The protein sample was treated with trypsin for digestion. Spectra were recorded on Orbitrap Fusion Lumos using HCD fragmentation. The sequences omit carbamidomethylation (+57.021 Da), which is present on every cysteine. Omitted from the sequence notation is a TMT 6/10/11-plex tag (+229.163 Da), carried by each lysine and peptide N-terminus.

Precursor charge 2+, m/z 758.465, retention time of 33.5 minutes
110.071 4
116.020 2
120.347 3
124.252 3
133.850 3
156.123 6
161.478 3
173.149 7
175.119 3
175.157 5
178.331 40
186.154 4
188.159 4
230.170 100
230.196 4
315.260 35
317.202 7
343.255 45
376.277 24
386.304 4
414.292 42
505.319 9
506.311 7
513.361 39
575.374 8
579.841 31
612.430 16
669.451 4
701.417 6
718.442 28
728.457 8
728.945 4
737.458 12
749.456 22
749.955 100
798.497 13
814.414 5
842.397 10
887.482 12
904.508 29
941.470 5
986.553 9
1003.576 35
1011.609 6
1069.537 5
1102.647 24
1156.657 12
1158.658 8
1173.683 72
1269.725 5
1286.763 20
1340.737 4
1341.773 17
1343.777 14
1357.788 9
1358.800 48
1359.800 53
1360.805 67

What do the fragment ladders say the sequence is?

The uncharged mass of the precursor at m/z 758.465 (2+) is 1514.915 Da.

y-ion series, C-terminus onward, starting at 19.018 (water plus a proton):
y1 376.277: +357.259 = K(+229.16)
y2 505.319: +129.042 = E
y4 718.442: +213.123 = a gap (could be G + R, or N + V, in either order)
y(n) 904.508: +186.066 = a gap (could be W, or A + D, or E + G, in either order)
y(n) 1003.576: +99.068 = V
y(n) 1102.647: +99.071 = V
y(n) 1173.683: +71.036 = A
Subtracting the last y ion from MH+: 342.24 = L/I with the terminal +229.16

b series, N-terminal end first, starting from the mass of a proton (1.007):
b1 343.255: +342.248 = L/I with the terminal +229.16
b2 414.292: +71.037 = A
b3 513.361: +99.069 = V
b4 612.430: +99.069 = V
b5 669.451: +57.021 = G
b6 798.497: +129.046 = E
b8 1011.609: +213.112 = a gap (could be G + R, or N + V, in either order)
Gap from the last b ion to MH+ - H2O: 486.30 = a gap (could be E + K(+229.16), in either order)

These singly charged ions give only part of the sequence: LAVVGE<213.112>EK. Each L may be isoleucine.

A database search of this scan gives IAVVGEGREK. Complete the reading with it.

Gap 213.112 -> GR (213.123)
Total: 1514.919 Da calculated, 1514.915 Da from the precursor.

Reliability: 99%
Fragment annotation: 749.96 = precursor-NH3++, 230.17 = whole tag, 1173.68 = y9+, 343.26 = b1+, 414.29 = b2+, 513.36 = b3+, 1003.58 = y7+, 315.26 = a1+, 904.51 = y6+, 718.44 = y4+, 1102.65 = y8+, 376.28 = y1+, 749.46 = precursor-H2O++, 612.43 = b4+, 798.50 = b6+, 887.48 = y6-NH3+, 1156.66 = y9-NH3+, 986.55 = y7-NH3+, 505.32 = y2+, 506.31 = b8++, 1011.61 = b8+, 701.42 = y4-NH3+, 669.45 = b5+